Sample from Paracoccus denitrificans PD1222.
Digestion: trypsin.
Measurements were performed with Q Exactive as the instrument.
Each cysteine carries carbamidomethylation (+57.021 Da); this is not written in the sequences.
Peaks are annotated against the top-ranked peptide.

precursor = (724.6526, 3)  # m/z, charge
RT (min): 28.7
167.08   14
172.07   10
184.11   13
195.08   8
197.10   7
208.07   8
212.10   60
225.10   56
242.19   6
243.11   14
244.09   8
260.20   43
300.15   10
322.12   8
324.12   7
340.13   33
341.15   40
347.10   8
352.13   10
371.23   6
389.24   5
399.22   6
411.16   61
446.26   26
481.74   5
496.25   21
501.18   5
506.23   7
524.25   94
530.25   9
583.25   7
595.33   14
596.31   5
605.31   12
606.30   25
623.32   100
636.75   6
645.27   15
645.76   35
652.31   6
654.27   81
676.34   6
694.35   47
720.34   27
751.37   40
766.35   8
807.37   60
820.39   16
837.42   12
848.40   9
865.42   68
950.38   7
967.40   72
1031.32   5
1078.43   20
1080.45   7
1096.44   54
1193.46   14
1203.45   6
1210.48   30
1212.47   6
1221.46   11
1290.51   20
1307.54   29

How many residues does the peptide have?
20 residues in total.

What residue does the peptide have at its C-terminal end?
Lysine [K].

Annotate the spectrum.
260.20 -> y2, 389.24 -> y3, 446.26 -> y4, 606.30 -> y5, 720.34 -> y6, 807.37 -> y7, 967.40 -> y8, 1096.44 -> y9, 1210.48 -> y10, 1307.54 -> y11, 654.27 -> y11++, 225.10 -> b2, 340.13 -> b3, 411.16 -> b4, 524.25 -> b5, 623.32 -> b6, 694.35 -> b7, 751.37 -> b8, 865.42 -> b9, 481.74 -> b10++, 242.19 -> y2-H2O, 371.23 -> y3-H2O, 950.38 -> y8-NH3, 1078.43 -> y9-H2O, 1193.46 -> y10-NH3, 1290.51 -> y11-NH3, 645.27 -> y11-H2O++, 645.76 -> y11-NH3++, 322.12 -> b3-H2O, 506.23 -> b5-H2O, 605.31 -> b6-H2O, 676.34 -> b7-H2O, 848.40 -> b9-NH3, 530.25 -> b11-NH3++, 197.10 -> a2, 496.25 -> a5, 837.42 -> a9, 172.07 -> internal-GN, 184.11 -> internal-NP-CO, 212.10 -> internal-NP, 243.11 -> internal-AGN, 244.09 -> internal-NE, 300.15 -> internal-DAL, 341.15 -> internal-PNE, 347.10 -> internal-CGE, 399.22 -> internal-DALV, 501.18 -> internal-PNEC

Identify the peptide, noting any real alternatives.
1) SHDALVAGNPNECSNCGELK - 99%

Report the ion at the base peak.
At m/z 623.32: b6, corresponding to the first 6 residues (SHDALV), charge 1+.

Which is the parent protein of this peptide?
Large ribosomal subunit protein bL32 (rpmF, A1B362), residues 18 to 37.